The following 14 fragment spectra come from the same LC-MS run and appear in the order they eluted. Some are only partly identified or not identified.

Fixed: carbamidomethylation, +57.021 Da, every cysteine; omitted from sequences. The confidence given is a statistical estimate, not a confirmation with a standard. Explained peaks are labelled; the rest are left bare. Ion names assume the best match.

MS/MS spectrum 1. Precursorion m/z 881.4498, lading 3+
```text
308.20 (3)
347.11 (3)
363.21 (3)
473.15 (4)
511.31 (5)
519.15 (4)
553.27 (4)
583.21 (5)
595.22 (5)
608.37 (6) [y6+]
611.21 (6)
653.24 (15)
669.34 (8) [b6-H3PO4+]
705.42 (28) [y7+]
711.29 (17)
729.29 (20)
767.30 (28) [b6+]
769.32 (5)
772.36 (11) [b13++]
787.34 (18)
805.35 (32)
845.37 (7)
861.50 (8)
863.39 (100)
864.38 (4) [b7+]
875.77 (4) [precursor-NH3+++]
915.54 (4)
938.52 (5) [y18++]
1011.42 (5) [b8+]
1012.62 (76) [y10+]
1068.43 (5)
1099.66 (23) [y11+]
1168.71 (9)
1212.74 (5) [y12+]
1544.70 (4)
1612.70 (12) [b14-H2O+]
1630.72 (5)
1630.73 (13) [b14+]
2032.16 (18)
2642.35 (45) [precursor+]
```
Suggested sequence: RSQS[Phospho]DIPFGFSQLSPPLPPPAPVK (prob. 0.50); RS[Phospho]QSDIPFGFSQLSPPLPPPAPVK (prob. 0.40)
Localization is not certain.

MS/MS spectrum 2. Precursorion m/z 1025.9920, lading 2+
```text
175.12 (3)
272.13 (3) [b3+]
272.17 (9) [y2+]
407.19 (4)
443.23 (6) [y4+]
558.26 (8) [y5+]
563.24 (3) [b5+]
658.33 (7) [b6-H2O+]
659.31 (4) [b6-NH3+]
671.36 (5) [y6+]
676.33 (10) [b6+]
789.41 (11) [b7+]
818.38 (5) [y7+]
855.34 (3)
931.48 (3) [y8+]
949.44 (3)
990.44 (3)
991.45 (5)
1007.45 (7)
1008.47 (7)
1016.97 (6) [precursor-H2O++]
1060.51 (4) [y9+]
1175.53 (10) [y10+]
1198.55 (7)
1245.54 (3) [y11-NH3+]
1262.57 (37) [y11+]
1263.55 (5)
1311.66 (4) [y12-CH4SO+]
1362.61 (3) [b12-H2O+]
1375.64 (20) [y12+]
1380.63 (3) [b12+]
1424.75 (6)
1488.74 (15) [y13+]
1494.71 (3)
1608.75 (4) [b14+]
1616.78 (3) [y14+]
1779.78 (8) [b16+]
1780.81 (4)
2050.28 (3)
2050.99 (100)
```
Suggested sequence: EAAYQIISDELM[Oxidation]LDGNPR (prob. 0.99)
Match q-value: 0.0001

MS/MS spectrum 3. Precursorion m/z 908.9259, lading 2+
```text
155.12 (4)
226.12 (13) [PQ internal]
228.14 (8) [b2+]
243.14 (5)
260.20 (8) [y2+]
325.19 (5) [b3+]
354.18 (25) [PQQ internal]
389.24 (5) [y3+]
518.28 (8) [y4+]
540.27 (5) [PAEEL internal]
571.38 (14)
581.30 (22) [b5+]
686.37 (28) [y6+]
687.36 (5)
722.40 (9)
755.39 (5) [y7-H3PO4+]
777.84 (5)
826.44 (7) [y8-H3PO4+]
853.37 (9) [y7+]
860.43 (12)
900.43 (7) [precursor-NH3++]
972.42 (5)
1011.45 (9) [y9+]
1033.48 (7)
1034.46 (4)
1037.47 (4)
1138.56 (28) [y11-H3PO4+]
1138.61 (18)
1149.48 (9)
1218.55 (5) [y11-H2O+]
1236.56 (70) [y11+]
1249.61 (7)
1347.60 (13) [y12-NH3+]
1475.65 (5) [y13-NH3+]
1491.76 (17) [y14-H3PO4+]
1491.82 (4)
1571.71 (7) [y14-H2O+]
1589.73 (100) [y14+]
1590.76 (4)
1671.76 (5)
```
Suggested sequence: NLPQQPQSAS[Phospho]PAEELK (prob. 0.99)
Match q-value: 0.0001

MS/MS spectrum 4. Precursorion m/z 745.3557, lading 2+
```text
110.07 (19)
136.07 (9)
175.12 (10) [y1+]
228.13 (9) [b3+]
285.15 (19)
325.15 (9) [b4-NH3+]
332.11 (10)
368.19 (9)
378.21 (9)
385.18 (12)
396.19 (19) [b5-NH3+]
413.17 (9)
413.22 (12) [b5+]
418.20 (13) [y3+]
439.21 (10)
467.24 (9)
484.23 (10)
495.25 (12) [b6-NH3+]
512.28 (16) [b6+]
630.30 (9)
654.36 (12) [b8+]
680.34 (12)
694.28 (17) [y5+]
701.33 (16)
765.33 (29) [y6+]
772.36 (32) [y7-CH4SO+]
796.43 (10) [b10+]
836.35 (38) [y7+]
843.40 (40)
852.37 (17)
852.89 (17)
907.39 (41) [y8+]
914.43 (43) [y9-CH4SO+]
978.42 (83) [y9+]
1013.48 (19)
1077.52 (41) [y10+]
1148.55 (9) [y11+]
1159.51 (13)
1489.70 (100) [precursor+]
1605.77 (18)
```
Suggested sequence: GVANAVAAAAEM[Oxidation]NER (prob. 0.99)
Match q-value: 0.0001

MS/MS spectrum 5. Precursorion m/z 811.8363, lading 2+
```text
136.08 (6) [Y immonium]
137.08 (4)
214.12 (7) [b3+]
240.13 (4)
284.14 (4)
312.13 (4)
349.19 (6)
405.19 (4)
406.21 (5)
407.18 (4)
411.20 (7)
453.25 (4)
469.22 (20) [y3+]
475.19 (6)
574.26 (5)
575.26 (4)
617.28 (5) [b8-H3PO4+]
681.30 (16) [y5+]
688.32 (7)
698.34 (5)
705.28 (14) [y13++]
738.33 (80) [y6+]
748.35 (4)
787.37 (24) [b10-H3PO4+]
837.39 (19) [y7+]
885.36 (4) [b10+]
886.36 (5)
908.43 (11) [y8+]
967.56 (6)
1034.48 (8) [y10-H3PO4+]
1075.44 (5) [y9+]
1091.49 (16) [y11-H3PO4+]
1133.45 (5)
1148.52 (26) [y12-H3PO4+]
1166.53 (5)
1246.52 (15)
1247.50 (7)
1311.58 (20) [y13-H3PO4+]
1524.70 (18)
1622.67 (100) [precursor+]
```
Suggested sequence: GGVYGGGS[Phospho]AVGPDYMR (prob. 0.99)

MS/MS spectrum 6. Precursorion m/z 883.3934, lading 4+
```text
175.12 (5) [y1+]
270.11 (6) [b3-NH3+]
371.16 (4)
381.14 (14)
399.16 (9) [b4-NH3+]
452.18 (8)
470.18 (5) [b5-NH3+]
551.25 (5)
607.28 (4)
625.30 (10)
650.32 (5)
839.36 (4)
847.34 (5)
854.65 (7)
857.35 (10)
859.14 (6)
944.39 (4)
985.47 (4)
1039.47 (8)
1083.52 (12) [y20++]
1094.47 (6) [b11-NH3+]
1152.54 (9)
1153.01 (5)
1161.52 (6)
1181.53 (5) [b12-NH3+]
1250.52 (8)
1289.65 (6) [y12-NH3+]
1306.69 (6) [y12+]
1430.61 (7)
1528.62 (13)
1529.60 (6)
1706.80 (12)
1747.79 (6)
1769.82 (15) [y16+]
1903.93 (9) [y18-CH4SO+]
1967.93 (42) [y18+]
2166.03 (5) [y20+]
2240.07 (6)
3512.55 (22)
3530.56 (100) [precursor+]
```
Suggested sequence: QGTEADTATHVSS[Phospho]PTPTSNM[Oxidation]DNAGSYAEAVLRR (prob. 0.50)

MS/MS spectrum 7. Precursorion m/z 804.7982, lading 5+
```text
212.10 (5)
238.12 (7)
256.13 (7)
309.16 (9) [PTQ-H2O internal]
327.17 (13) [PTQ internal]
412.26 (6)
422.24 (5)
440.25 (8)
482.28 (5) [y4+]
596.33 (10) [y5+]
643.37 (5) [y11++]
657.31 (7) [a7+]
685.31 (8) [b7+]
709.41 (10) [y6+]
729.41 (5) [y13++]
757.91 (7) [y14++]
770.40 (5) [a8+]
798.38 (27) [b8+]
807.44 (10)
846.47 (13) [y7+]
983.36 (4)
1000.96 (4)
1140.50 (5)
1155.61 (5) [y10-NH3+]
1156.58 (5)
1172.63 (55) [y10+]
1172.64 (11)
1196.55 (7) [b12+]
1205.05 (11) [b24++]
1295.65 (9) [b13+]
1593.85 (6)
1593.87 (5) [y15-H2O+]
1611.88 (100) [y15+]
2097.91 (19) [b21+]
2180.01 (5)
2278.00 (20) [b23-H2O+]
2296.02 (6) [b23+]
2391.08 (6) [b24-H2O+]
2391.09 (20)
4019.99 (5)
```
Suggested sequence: AYGAQGHLPVSDVPHGS[Phospho]GTDAPTIPGTALPTQHLNLHGR (prob. 0.45); AYGAQGHLPVSDVPHGSGT[Phospho]DAPTIPGTALPTQHLNLHGR (prob. 0.30); AYGAQGHLPVS[Phospho]DVPHGSGTDAPTIPGTALPTQHLNLHGR (prob. 0.10)
Localization is not certain.

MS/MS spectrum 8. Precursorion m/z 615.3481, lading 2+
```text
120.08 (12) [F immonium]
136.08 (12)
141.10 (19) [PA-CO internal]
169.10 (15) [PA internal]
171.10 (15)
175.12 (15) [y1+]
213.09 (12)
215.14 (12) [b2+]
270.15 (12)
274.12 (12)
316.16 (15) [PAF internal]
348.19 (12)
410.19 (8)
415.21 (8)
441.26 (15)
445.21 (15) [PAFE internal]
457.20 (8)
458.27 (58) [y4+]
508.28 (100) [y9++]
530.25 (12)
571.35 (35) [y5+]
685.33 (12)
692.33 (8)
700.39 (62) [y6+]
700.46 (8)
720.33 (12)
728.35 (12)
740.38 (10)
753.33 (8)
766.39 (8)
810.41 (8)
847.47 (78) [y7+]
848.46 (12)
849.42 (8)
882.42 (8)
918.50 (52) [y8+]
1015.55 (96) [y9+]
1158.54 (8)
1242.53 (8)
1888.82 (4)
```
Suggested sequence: ITPAFELPVSR (prob. 0.99)
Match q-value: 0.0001

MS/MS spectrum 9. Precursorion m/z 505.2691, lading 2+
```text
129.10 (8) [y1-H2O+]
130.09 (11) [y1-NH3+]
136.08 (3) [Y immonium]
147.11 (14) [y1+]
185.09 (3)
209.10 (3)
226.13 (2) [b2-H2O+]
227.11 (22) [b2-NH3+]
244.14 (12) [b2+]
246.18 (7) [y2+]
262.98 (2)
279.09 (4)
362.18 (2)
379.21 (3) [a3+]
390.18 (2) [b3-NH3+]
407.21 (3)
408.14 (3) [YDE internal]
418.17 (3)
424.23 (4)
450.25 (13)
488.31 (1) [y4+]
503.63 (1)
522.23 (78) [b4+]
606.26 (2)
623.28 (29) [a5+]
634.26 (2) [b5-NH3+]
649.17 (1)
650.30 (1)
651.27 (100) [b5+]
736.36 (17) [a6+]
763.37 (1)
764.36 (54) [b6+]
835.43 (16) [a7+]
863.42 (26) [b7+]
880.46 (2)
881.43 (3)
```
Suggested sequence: SRYDEIVK (prob. 0.99)
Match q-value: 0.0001

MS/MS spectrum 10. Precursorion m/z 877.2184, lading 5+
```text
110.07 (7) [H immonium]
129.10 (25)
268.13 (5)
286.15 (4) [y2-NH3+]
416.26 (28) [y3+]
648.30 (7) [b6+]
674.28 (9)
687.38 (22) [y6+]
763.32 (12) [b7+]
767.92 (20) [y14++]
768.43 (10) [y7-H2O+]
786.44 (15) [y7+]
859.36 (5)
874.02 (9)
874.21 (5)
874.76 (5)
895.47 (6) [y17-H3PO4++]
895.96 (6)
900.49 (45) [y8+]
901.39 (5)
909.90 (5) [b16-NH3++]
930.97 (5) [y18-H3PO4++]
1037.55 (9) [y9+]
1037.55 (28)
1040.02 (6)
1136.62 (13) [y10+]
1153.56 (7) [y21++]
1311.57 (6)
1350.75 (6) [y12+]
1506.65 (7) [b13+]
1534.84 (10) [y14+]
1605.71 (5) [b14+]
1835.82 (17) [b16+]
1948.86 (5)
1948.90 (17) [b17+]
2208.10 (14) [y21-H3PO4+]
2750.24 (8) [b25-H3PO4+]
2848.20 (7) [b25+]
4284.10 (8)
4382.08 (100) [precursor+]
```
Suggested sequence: KFEGADDERDTQNVTEIKPSYAAS[Phospho]DPSTLVHNVGVDLQR (prob. 0.80); KFEGADDERDTQNVTEIKPS[Phospho]YAASDPSTLVHNVGVDLQR (prob. 0.05)
Localization is not certain.

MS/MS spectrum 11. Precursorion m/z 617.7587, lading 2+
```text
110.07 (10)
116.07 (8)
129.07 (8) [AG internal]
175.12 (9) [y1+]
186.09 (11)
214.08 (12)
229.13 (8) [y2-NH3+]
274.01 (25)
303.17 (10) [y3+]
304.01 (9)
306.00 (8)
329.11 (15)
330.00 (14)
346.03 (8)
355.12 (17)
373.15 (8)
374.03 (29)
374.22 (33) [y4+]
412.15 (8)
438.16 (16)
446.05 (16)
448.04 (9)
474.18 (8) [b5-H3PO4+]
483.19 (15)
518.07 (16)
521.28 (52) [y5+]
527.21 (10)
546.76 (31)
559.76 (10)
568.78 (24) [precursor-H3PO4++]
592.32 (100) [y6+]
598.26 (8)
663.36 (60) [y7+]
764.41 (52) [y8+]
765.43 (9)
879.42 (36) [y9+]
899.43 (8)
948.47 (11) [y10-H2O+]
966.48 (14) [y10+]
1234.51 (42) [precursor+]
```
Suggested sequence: TS[Phospho]SDTAAFAGAR (prob. 0.45); T[Phospho]SSDTAAFAGAR (prob. 0.40); TSS[Phospho]DTAAFAGAR (prob. 0.10)
Localization is not certain.

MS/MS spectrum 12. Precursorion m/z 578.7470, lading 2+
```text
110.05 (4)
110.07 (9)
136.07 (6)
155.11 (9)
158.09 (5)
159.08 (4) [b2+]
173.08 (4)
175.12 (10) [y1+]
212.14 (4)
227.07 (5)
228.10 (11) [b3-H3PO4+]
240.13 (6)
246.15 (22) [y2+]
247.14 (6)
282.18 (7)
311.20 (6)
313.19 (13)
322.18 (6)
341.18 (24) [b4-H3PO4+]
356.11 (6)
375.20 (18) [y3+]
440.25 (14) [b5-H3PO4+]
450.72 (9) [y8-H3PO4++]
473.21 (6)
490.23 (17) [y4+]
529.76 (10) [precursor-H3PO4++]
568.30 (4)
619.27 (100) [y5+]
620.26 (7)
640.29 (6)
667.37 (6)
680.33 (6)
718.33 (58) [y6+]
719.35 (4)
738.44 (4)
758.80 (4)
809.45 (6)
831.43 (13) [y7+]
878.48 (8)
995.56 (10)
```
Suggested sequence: TGS[Phospho]LVEDEAR (prob. 0.95)
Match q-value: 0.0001

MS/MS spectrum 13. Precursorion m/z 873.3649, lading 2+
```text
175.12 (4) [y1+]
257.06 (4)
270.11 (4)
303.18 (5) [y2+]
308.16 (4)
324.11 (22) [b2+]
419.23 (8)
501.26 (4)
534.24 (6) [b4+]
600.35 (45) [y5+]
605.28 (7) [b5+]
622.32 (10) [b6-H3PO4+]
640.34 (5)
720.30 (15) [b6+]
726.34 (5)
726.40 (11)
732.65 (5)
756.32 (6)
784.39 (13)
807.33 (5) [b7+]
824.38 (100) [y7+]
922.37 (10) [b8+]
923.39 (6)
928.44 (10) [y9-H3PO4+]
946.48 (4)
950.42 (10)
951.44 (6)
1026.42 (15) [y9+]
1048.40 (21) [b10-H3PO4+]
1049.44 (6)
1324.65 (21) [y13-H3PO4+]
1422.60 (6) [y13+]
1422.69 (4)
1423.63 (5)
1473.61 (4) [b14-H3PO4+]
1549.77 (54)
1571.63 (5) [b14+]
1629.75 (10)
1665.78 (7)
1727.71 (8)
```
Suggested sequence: RS[Phospho]PLADSDGS[Phospho]PSLQR (prob. 0.99)

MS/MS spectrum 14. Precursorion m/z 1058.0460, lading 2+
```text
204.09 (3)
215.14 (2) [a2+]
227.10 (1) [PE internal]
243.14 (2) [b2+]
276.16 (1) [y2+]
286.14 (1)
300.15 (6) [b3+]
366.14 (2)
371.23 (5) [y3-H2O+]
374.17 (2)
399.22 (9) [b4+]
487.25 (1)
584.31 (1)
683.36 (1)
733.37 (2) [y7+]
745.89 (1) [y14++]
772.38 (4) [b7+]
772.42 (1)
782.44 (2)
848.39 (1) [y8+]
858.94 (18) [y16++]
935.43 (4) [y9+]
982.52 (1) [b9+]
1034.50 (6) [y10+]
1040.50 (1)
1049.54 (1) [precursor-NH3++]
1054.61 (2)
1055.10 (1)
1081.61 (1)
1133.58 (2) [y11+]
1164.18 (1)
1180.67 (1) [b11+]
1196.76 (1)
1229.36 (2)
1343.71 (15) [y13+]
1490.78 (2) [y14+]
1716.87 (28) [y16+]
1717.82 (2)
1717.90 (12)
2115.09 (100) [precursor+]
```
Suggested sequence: IEGVPEFPLVVSDSAEGIEK (prob. 0.99)
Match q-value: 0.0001

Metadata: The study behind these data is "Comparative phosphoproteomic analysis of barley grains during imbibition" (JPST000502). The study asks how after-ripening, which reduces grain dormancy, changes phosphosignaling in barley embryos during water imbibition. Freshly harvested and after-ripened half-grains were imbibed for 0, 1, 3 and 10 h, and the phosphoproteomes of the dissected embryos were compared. Conditions of this sample: organism: Hordeum vulgare; strain: Golden Promise; material: embryo; extract: phosphopeptide enrichment (HAMMOC, titania). Digestion was done with trypsin. MS used: TripleTOF 5600.